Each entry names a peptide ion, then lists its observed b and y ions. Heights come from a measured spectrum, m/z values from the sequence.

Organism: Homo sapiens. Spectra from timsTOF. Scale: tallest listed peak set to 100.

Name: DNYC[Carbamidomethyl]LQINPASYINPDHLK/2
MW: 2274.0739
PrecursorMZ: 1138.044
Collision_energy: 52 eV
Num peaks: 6
553.171 64 b4
609.336 93 y5
666.255 100 b5
836.462 66 y7
907.398 46 b7
999.526 85 y8

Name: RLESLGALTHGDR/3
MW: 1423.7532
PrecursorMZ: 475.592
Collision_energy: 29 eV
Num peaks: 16
242.617 57 y4++
293.141 100 y5++
347.167 72 y3
399.235 43 b3
470.254 59 y9++
484.226 50 y4
486.267 66 b4
585.274 57 y5
599.351 83 b5
656.373 68 b6
698.358 45 y6
727.410 59 b7
769.395 50 y7
826.417 30 y8
840.494 83 b8
941.541 27 b9

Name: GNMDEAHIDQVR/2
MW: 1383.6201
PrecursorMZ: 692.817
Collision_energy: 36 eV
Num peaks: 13
303.112 55 b3
402.246 31 y3
418.139 57 b4
517.273 44 y4
547.182 48 b5
618.219 69 b6
630.357 49 y5
755.278 34 b7
767.416 100 y6
838.453 51 y7
967.496 26 y8
1082.522 23 y9
1213.563 16 y10

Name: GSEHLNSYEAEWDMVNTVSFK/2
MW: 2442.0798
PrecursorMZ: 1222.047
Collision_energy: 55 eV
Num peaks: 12
294.181 33 y2
381.213 40 y3
480.282 36 y4
524.246 63 b5
581.329 54 y5
638.289 43 b6
695.372 41 y6
725.321 43 b7
794.441 100 y7
925.481 46 y8
1017.427 46 b9
1088.464 26 b10

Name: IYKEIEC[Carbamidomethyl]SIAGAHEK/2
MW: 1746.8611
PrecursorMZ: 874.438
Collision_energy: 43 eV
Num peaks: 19
276.155 37 y2
405.250 35 b3
413.214 35 y3
484.251 33 y4
534.292 23 b4
541.273 50 y5
612.310 51 y6
647.376 100 b5
725.394 33 y7
776.419 34 b6
812.426 16 y8
972.457 45 y9
1101.499 37 y10
1136.566 31 b9
1207.603 26 b10
1214.583 35 y11
1264.624 6 b11
1343.626 32 y12
1472.720 8 b13

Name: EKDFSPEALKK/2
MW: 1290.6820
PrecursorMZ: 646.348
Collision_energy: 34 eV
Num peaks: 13
275.208 54 y2
373.172 99 b3
388.292 100 y3
459.329 55 y4
520.240 53 b4
607.272 100 b5
685.424 92 y6
772.456 81 y7
904.405 85 b8
919.525 58 y8
1017.489 54 b9
1034.552 22 y9
1145.584 29 b10